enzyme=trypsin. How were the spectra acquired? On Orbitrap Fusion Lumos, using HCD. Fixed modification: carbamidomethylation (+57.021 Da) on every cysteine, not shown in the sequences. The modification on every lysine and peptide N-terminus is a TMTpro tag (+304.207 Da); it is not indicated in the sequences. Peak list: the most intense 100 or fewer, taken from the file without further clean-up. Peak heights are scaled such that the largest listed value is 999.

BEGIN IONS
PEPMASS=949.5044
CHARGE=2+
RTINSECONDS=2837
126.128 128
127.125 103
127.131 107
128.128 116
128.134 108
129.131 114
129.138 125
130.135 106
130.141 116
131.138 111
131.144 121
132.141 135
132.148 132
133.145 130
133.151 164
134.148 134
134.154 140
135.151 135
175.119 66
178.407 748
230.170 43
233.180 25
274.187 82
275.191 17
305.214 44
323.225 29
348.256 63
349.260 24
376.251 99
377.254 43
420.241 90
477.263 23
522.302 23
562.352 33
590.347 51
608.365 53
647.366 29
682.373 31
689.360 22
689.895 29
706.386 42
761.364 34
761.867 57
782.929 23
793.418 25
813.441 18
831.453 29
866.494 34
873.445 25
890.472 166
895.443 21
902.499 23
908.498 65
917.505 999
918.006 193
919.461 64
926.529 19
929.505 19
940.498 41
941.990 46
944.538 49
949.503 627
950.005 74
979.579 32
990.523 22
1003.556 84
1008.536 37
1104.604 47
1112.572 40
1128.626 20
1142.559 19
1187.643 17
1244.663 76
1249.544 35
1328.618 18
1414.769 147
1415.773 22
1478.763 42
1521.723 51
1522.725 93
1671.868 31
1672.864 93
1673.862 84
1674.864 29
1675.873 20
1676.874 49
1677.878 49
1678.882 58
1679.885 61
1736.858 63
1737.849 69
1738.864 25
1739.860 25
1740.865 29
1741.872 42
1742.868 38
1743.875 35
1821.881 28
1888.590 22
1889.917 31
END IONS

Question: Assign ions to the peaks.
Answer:
reporter ion	126.128
reporter ion	127.125
reporter ion	127.131
reporter ion	128.128
reporter ion	128.134
reporter ion	129.131
reporter ion	129.138
reporter ion	130.135
reporter ion	130.141
reporter ion	131.138
reporter ion	131.144
reporter ion	132.141
reporter ion	132.148
reporter ion	133.145
reporter ion	133.151
reporter ion	134.148
reporter ion	134.154
reporter ion	135.151
y1	175.119
y2	274.187
y2 13C	275.191
intact tag	305.214
b1	420.241
b2	477.263
y4	522.302
a3	562.352
b3	590.347
b4	647.366
y6-NH3	689.360
y6	706.386
y7	793.418
b6-CH4SO	831.453
y8-NH3	873.445
y8	890.472
b6	895.443
parent-CH4SO²⁺	917.505
parent-CH4SO²⁺ 13C	918.006
parent-H2O²⁺	940.498
b7-CH4SO	944.538
parent²⁺	949.503
parent²⁺ 13C	950.005
b7-H2O	990.523
y9	1003.556
b7	1008.536
y10	1104.604
b9-CH4SO	1128.626
y11-CH4SO	1187.643
y12-CH4SO	1244.663
y14-CH4SO	1414.769
y14-CH4SO 13C	1415.773
y14	1478.763

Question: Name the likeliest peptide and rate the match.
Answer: DGLGM(+15.99)TLPSPSFTVR [confident, 99%]